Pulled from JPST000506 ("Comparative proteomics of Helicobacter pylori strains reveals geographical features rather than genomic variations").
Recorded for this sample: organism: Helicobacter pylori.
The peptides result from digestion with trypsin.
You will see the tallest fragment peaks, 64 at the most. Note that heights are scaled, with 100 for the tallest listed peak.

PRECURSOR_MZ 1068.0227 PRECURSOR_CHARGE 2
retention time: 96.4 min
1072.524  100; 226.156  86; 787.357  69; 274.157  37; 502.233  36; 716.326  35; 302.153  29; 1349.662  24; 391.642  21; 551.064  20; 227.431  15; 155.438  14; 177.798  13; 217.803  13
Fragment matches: 274.157 = a2, 302.153 = b2, 502.233 = b4, 716.326 = b6, 787.357 = b7, 1072.524 = y9
ID: [+57.0215]-LMAEVDAYIPTPERDTEK [0.40] or another sequence or form [0.60]
Measured neutral mass: 2134.031 Da